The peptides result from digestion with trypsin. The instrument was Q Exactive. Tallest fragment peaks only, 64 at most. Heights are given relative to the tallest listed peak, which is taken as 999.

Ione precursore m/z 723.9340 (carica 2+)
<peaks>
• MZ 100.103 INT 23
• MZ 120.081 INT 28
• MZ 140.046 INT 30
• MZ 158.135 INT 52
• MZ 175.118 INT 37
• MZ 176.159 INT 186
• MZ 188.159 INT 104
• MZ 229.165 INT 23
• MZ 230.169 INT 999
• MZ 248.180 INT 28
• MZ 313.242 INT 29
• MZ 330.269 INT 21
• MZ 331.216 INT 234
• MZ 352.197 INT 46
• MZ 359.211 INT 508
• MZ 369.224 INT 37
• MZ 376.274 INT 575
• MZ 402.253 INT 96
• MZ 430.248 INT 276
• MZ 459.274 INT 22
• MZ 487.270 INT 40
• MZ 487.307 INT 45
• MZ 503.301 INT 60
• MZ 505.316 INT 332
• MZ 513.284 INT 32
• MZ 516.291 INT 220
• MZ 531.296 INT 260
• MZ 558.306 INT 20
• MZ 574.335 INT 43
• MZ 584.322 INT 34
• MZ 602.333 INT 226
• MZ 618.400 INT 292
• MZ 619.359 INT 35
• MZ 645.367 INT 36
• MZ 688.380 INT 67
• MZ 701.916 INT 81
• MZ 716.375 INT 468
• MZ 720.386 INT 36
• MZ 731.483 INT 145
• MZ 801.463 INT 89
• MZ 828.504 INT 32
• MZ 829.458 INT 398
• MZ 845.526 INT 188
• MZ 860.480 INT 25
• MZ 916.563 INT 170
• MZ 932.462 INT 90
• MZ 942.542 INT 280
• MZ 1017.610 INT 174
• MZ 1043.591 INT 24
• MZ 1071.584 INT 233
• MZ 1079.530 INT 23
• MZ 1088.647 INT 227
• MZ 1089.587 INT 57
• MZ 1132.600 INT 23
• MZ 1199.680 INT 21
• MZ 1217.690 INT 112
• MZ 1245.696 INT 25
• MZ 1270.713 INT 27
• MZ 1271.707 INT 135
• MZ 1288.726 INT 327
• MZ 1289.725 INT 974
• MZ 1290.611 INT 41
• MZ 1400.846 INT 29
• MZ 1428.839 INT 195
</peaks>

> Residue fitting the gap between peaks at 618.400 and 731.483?
A residue mass of 113.084, that of leucine or isoleucine (L/I), matches the observed gap of 113.083.

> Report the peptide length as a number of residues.
Peptide length = 9 residues.

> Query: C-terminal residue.
K = lysine.

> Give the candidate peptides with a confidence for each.
[TMT6plex]-EATANLLEK[TMT6plex] 99%

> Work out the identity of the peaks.
mz,ion
376.274,y1
505.316,y2
618.400,y3
731.483,y4
845.526,y5
916.563,y6
1017.610,y7
1088.647,y8
359.211,b1
430.248,b2
531.296,b3
602.333,b4
716.375,b5
829.458,b6
942.542,b7
1071.584,b8
487.307,y2-H2O
828.504,y5-NH3
513.284,b3-H2O
584.322,b4-H2O
331.216,a1
402.253,a2
503.301,a3
574.335,a4
688.380,a5
801.463,a6
1043.591,a8
230.169,whole tag

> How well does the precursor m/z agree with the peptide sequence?
The computed m/z is 723.9320; the error is therefore +2.7 ppm.

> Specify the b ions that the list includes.
b1, b2, b3, b4, b5, b6, b7 and b8.

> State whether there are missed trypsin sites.
None present.

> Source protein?
Tr-type G domain-containing protein (NEMVEDRAFT_v1g162182, A7RSB9), residues 282 to 290.